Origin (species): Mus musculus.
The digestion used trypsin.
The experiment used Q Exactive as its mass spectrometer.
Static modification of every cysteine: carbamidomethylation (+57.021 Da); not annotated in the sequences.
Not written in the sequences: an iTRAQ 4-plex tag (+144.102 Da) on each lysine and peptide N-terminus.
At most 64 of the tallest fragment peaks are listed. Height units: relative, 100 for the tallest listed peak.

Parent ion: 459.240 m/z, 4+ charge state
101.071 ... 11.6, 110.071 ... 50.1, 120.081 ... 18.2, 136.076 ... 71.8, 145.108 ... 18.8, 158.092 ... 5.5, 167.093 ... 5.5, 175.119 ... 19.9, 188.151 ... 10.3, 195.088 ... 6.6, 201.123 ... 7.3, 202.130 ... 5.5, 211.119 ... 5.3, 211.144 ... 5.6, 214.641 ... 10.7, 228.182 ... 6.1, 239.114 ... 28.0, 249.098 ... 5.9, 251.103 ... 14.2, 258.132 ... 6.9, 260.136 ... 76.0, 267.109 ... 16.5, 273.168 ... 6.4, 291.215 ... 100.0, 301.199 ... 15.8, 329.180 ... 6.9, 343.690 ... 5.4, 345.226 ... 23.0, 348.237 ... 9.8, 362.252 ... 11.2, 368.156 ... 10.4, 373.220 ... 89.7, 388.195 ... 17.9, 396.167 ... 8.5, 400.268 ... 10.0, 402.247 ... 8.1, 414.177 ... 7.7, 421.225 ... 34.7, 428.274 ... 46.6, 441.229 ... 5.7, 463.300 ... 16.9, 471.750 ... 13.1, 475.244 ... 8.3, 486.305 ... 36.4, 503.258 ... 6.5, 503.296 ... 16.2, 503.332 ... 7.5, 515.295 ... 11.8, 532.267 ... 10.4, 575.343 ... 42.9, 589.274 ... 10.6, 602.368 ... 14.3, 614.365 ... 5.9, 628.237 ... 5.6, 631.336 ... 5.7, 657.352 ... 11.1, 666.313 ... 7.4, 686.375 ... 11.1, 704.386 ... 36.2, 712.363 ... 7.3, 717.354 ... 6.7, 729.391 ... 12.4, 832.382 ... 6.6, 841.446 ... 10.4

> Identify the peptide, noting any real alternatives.
  DILQDYTHEFHK (secure)

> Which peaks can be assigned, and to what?
101.071 -> immonium Q; 110.071 -> immonium H; 120.081 -> immonium F; 136.076 -> immonium Y; 145.108 -> intact tag; 211.119 -> int(TH-CO); 214.641 -> y2^2; 239.114 -> int(TH); 249.098 -> int(HE-H2O); 260.136 -> b1; 267.109 -> int(HE); 291.215 -> y1; 343.690 -> y4-H2O^2; 345.226 -> a2; 368.156 -> int(THE); 373.220 -> b2; 396.167 -> int(HEF-H2O); 414.177 -> int(HEF); 421.225 -> y5^2; 428.274 -> y2; 471.750 -> y6^2; 486.305 -> b3; 575.343 -> y3; 614.365 -> b4; 666.313 -> y9-NH3^2; 686.375 -> y4-H2O; 704.386 -> y4; 712.363 -> b5-NH3; 729.391 -> b5; 841.446 -> y5

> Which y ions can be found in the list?
y1, y2, y3, y4, y5 and y6.

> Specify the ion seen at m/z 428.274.
m/z 428.274 represents y2, namely the last 2 residues (HK), charge 1+.

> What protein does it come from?
Golgi SNAP receptor complex member 1 (Gosr1, O88630), residues 113 to 124.

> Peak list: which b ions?
b1, b2, b3, b4 and b5.